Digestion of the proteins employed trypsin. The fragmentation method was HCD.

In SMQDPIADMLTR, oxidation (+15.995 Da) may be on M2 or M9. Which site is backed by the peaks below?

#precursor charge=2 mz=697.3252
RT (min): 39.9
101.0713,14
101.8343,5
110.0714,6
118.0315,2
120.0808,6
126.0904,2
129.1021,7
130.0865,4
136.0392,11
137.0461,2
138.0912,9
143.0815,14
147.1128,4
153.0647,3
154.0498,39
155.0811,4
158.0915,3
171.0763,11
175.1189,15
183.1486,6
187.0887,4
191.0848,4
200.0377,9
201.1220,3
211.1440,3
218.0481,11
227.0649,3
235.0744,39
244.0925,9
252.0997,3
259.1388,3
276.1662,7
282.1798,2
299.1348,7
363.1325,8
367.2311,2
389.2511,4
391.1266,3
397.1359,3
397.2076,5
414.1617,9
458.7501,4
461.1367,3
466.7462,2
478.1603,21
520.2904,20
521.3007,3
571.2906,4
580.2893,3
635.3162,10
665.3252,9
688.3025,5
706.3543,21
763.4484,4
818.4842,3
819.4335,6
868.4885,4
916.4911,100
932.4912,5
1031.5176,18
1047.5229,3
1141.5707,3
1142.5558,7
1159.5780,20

With the modification at M2, the peptide reads SM[Oxidation]QDPIADMLTR. Ion evidence (b2 at 235.0744, y6 at 706.3543 and y8 at 916.4911) fits M2, not M9.

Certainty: secure, 99%
Labelled peaks:
  175.1189 y1
  276.1662 y2
  389.2511 y3
  520.2904 y4
  635.3162 y5
  706.3543 y6
  819.4335 y7
  916.4911 y8
  458.7501 y8^2
  1031.5176 y9
  1159.5780 y10
  580.2893 y10^2
  235.0744 b2
  363.1325 b3
  478.1603 b4
  688.3025 b6
  158.0915 y1-NH3
  259.1388 y2-NH3
  1141.5707 y10-H2O
  1142.5558 y10-NH3
  571.2906 y10-H2O^2
  171.0763 b2-CH4SO
  299.1348 b3-CH4SO
  414.1617 b4-CH4SO
  461.1367 b4-NH3
  665.3252 p-CH4SO^2
  183.1486 int(PI-CO)
  211.1440 int(PI)
  244.0925 int(QD)
  282.1798 int(PIA)
  391.1266 int(M[Oxidation]QD)
  397.2076 int(DPIA)
  101.0713 immonium Q